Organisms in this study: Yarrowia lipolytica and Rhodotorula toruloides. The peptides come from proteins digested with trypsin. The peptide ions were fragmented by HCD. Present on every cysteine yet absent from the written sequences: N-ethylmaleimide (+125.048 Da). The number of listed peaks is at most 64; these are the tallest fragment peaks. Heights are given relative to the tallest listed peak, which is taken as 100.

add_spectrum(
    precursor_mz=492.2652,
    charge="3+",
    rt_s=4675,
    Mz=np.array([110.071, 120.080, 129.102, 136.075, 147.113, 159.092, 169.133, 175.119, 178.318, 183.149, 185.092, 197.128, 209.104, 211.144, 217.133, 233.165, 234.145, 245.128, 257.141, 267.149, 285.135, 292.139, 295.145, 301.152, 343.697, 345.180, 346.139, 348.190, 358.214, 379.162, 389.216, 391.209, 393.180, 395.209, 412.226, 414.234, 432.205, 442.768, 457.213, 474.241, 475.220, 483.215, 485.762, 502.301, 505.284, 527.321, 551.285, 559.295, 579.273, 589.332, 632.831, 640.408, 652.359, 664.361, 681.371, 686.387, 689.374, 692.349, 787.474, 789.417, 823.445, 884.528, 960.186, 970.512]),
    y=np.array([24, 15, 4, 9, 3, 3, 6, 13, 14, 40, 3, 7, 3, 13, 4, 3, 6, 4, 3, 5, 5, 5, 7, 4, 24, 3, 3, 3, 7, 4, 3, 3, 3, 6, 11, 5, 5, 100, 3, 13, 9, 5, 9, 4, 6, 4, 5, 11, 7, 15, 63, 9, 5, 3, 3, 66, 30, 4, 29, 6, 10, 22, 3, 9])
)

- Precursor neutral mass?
  1473.774 Da, obtained as 3 × (m/z − 1.00728).

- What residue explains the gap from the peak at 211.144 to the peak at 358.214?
  That is a gap of 147.070, so it matches phenylalanine (F) (residue mass 147.068).

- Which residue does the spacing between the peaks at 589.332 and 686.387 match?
  The peaks are 97.055 apart, matching proline (P) with residue mass 97.053.

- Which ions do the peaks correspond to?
  175.119: y1, 389.216: y3, 502.301: y4, 589.332: y5, 686.387: y6, 343.697: y6++, 823.445: y7, 412.226: y7++, 970.512: y8, 485.762: y8++, 559.295: y9++, 632.831: y10++, 689.374: y11++, 211.144: b2, 358.214: b3, 505.284: b4, 652.359: b5, 789.417: b6, 395.209: b6++, 183.149: a2, 185.092: int PS, 257.141: int FH-CO, 267.149: int FF-CO, 285.135: int FH, 295.145: int FF, 432.205: int FFH, 579.273: int FFFH, 110.071: imm. H, 120.080: imm. F

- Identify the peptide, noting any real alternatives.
    PLFFFHPSLVDR (99%)